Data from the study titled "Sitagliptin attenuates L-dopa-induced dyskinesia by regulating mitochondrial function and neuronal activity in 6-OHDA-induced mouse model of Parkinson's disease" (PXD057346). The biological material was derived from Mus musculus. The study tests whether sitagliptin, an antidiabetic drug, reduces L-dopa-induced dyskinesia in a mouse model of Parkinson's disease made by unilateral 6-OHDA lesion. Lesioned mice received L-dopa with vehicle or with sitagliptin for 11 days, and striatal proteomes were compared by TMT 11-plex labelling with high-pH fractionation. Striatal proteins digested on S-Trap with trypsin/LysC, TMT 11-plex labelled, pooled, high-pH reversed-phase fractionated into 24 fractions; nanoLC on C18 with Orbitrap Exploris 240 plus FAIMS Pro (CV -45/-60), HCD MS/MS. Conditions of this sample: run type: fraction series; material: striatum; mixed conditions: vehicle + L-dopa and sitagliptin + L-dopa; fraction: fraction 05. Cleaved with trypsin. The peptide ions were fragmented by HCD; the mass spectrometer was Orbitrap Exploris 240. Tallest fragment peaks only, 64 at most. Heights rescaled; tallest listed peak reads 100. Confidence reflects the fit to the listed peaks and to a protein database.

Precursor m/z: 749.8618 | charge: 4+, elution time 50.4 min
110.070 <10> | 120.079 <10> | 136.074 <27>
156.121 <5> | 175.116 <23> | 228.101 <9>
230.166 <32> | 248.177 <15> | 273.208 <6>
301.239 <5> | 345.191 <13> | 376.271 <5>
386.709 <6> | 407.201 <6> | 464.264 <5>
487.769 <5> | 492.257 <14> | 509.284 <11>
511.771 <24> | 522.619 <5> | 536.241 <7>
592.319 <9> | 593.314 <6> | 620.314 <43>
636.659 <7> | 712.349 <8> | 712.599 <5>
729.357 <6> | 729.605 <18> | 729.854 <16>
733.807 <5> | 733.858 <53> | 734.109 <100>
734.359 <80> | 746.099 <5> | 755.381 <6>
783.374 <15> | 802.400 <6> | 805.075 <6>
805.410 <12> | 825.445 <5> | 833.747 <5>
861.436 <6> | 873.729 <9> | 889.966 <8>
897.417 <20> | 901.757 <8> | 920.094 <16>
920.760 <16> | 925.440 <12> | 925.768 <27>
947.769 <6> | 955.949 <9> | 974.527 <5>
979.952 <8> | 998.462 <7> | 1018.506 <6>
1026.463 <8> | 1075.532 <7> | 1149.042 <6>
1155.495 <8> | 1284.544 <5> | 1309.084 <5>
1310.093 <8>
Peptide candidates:
#1 [TMT6plex]-DFQYNEEEM[Oxidation]K[TMT6plex]ADK[TMT6plex]EEMTR, 0.99
Formula: C119[13C]12H205N28[15N]3O44S2
Calculated mass: 2995.4512 Da
Mass error: -11.0 ppm
Share of listed intensity explained: 60%
Backbone bonds with an ion: 13 of 17
Protein's organism: Mus musculus
Order not shown by the fragments: K10-D12, K13-E14, M16-T17
Annotated peaks:
110.070 <10> n/a | 120.079 <10> imm(F) | 136.074 <27> imm(Y)
156.121 <5> n/a | 175.116 <23> y(1) | 228.101 <9> n/a
230.166 <32> intact tag | 248.177 <15> n/a | 273.208 <6> n/a
301.239 <5> n/a | 345.191 <13> b(1) | 376.271 <5> n/a
386.709 <6> n/a | 407.201 <6> y(3) | 464.264 <5> a(2)
487.769 <5> n/a | 492.257 <14> b(2) | 509.284 <11> n/a
511.771 <24> y(6)^2 | 522.619 <5> y(9)^3 | 536.241 <7> y(4)
592.319 <9> a(3) | 593.314 <6> n/a | 620.314 <43> b(3)
636.659 <7> n/a | 712.349 <8> n/a | 712.599 <5> n/a
729.357 <6> n/a | 729.605 <18> n/a | 729.854 <16> n/a
733.807 <5> n/a | 733.858 <53> parent-CH4SO^4 | 734.109 <100> parent-CH4SO^4+i
734.359 <80> parent-CH4SO^4+2i | 746.099 <5> n/a | 755.381 <6> a(4)
783.374 <15> b(4) | 802.400 <6> n/a | 805.075 <6> n/a
805.410 <12> n/a | 825.445 <5> n/a | 833.747 <5> n/a
861.436 <6> n/a | 873.729 <9> n/a | 889.966 <8> n/a
897.417 <20> b(5) | 901.757 <8> n/a | 920.094 <16> n/a
920.760 <16> n/a | 925.440 <12> n/a | 925.768 <27> n/a
947.769 <6> n/a | 955.949 <9> n/a | 974.527 <5> n/a
979.952 <8> n/a | 998.462 <7> a(6) | 1018.506 <6> n/a
1026.463 <8> b(6) | 1075.532 <7> n/a | 1149.042 <6> n/a
1155.495 <8> b(7) | 1284.544 <5> b(8) | 1309.084 <5> n/a
1310.093 <8> n/a